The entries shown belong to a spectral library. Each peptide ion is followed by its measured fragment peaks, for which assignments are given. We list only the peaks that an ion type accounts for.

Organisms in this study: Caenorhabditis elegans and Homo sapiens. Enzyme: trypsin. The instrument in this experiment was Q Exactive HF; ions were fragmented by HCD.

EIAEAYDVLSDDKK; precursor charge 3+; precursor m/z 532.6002
129.103  58% "y1-H2O"
130.087  22% "y1-NH3"
136.076  100% "immonium Y"
147.113  43% "y1"
187.108  17% "y3-NH3(2+)"
215.139  54% "a2"
225.123  9% "b2-H2O"
243.134  9% "b2"
244.129  9% "y4-H2O(2+)"
272.125  19% "int(AEA)"
275.207  21% "y2"
296.160  8% "b3-H2O"
350.134  21% "int(AYD)"
390.236  12% "y3"
425.201  4% "b4-H2O"
431.177  5% "int(LSDD)"
505.264  8% "y4"
514.249  5% "b5"
574.282  5% "y5-H2O"
592.295  32% "y5"
677.331  5% "y12(2+)"
705.382  27% "y6"
804.443  14% "y7"
919.471  21% "y8"
1082.528  9% "y9"
1153.566  7% "y10"
P(correct): 99%

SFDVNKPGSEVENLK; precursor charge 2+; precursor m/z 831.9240
120.081  8% "immonium F"
129.103  45% "y1-H2O"
130.087  13% "y1-NH3"
147.113  24% "y1"
187.108  20% "int(DV-CO)"
200.140  4% "int(NL-CO)"
201.124  5% "int(EV-CO)"
207.113  47% "a2"
214.119  4% "int(VN)"
215.103  9% "int(DV)"
228.135  4% "int(NL)"
229.119  3% "int(EV)"
235.108  26% "b2"
242.114  3% "int(PGS)"
243.145  37% "int(NK)"
244.093  6% "int(EN)"
260.196  11% "y2"
263.104  6% "int(FD)"
329.146  6% "int(DVN)"
332.125  4% "b3-H2O"
343.163  4% "int(VEN)"
350.135  100% "b3"
357.214  5% "y3-NH3"
371.157  7% "int(PGSE)"
374.240  13% "y3"
421.210  12% "a4"
449.201  10% "b4"
470.226  8% "int(PGSEV)"
503.283  10% "y4"
545.240  3% "b5-H2O"
546.223  4% "b5-NH3"
550.801  5% "y10(2+)"
563.246  7% "b5"
599.270  8% "int(PGSEVE)"
602.355  9% "y5"
607.823  4% "y11(2+)"
657.357  4% "y12(2+)"
674.316  5% "b6-NH3"
714.867  5% "y13(2+)"
818.417  5% "y7"
823.414  7% "precursor-NH3(2+)"
845.405  3% "b8"
875.451  7% "y8"
954.491  7% "y9-H2O"
955.474  11% "y9-NH3"
972.502  98% "y9"
1061.490  3% "b10"
1083.572  3% "y10-NH3"
1100.592  8% "y10"
1160.551  3% "b11"
1214.638  10% "y11"
1289.589  3% "b12"
1403.640  4% "b13"
P(correct): 99%

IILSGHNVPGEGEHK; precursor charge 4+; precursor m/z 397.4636
110.072  65% "immonium H"
129.103  60% "y1-H2O"
130.087  36% "y1-NH3"
147.113  75% "y1"
199.181  87% "a2"
227.176  19% "b2"
266.161  14% "y2-H2O"
284.172  31% "y2"
368.174  10% "y7-H2O(2+)"
377.180  18% "y7(2+)"
395.204  11% "y3-H2O"
418.205  100% "y8-NH3(2+)"
470.240  12% "y4"
599.281  9% "y5"
624.291  10% "y12(2+)"
656.295  21% "y6"
735.340  10% "y7-H2O"
753.354  59% "y7"
P(correct): 99%

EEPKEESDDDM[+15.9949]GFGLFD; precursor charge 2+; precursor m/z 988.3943
231.098  25% "a2"
241.082  16% "b2-H2O"
259.092  22% "b2"
262.119  13% "int(GFG)"
281.113  100% "y2"
318.182  16% "int(FGL)"
337.187  4% "int(EPK-H2O)"
352.131  4% "int(M[+15.9949]GF)"
355.199  8% "int(EPK)"
375.202  6% "int(GFGL)"
433.208  4% "y4-H2O"
466.230  4% "b4-H2O"
484.240  12% "b4"
571.272  6% "int(PKEES)"
595.272  11% "b5-H2O"
613.289  6% "b5"
652.238  4% "b11-H2O(2+)"
661.243  4% "b11(2+)"
680.746  9% "b12-H2O(2+)"
686.294  8% "int(PKEESD)"
689.754  8% "b12(2+)"
724.316  10% "b6-H2O"
742.327  8% "b6"
763.282  3% "b13(2+)"
782.787  4% "b14-H2O(2+)"
791.793  5% "b14(2+)"
802.341  4% "y7"
926.379  3% "b8-H2O"
944.382  4% "b8"
1041.399  5% "b9-H2O"
1059.417  4% "b9"
1156.420  8% "b10-H2O"
1174.432  9% "b10"
1303.455  4% "b11-H2O"
1360.475  8% "b12-H2O"
1378.492  5% "b12"
1564.563  3% "b14-H2O"
1582.581  4% "b14"
P(correct): 99%